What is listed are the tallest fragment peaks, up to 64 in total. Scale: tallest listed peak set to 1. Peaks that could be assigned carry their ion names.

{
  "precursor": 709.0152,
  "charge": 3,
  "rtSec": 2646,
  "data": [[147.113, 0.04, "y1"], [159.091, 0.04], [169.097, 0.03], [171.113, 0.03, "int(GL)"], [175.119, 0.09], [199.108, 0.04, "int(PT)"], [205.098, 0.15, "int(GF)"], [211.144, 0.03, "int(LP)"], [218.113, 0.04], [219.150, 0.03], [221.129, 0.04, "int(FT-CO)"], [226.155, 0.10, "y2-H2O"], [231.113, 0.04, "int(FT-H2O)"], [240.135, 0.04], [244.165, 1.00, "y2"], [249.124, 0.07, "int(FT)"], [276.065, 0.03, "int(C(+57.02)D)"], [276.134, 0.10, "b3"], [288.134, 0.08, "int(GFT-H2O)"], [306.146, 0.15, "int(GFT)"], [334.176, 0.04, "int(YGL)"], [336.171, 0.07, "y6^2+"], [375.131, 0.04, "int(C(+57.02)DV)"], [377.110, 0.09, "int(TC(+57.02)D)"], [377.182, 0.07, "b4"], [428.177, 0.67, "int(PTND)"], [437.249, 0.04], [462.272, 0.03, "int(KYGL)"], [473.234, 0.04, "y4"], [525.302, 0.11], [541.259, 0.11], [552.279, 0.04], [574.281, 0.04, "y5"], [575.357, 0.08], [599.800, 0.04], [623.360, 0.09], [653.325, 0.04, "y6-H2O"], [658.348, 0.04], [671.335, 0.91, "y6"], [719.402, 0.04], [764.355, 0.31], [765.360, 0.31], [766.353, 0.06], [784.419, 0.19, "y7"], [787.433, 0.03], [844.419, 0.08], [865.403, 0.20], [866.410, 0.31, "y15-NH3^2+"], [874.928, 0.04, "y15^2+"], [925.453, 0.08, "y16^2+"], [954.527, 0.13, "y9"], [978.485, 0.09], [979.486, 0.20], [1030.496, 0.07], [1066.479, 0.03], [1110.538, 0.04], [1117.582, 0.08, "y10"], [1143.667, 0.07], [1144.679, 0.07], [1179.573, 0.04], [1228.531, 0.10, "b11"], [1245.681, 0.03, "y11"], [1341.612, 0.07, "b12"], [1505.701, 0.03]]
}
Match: AGFTC(+57.02)DVEKYGLLPTNDPK
Confidence in the match: 99%
Mods: carbamidomethylation on C5 | Formula: C94H145N23O31S | Error: +1.9 ppm | Matched intensity: 66% | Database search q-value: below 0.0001 | Species: Caulobacter vibrioides | Measured neutral mass: 2124.024 Da

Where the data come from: The sample comes from Caulobacter vibrioides. Recorded for this sample: strain: NA1000 derivative; material: cells; extract: anti-FLAG co-immunoprecipitation after formaldehyde crosslinking. Cleavage enzyme: trypsin. Instrument used: Q Exactive Plus. Fragmentation used: HCD.